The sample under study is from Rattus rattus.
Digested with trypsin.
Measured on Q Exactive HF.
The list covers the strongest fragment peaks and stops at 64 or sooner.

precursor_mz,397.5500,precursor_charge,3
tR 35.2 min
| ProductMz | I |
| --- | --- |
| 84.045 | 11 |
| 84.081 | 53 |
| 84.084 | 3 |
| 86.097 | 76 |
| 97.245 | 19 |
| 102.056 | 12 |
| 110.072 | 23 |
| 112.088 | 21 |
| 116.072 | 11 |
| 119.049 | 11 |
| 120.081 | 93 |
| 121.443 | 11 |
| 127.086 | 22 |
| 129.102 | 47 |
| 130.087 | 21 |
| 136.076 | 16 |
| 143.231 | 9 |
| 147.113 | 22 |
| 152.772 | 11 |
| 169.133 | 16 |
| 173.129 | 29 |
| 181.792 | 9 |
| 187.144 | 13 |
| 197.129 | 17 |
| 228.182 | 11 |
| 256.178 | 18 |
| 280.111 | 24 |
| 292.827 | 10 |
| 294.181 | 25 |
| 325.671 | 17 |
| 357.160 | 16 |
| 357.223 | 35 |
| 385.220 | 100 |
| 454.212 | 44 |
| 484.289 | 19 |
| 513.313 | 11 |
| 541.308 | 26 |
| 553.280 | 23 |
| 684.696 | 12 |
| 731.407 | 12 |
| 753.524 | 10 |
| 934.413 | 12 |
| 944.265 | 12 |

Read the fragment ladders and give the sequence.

Charge 3+ and m/z 397.5500 put the neutral mass of the precursor at 1189.628 Da.

y series | from C-terminus | start H2O + H+ (19.018):
y1 147.113: +128.095 = K
y2 294.181: +147.068 = F
y3 454.212: +160.031 = C(+57.02)
y4 553.280: +99.068 = V
Difference between MH+ and the last y ion: 637.36 = a gap, left open

b series from the N-terminal end, starting value H+ (1.007):
b2 256.178: +255.171 = a gap that fits R + V (order open)
b3 385.220: +129.042 = E
b4 484.289: +99.069 = V
b5 541.308: +57.019 = G

Given the precursor mass, the b ion at 541.308 and the y ion at 553.280 break bonds that are 97.05 apart: P

Sequence with mass gaps: {255.171}EVGPVC[Carbamidomethyl]FK.

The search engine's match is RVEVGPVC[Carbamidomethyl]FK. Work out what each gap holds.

255.171 Da is RV, whose residues add up to 255.170.
Its calculated mass is 1189.628 Da, and the precursor gives 1189.628.

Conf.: 99%
Peak assignments: 385.220 = b3; 120.081 = b2-NH3^2+; 84.081 = imm K-NH3; 129.102 = y1-H2O; 454.212 = y3; 357.223 = a3; 541.308 = b5; 294.181 = y2; 553.280 = y4; 147.113 = y1; 112.088 = imm R-NH3; 130.087 = y1-NH3; 484.289 = b4; 256.178 = b2; 325.671 = y5^2+; 197.129 = internal-PV; 169.133 = internal-PV-CO; 357.160 = internal-PVC[Carbamidomethyl]; 102.056 = imm E; 513.313 = a5; 84.045 = imm E-H2O; 228.182 = a2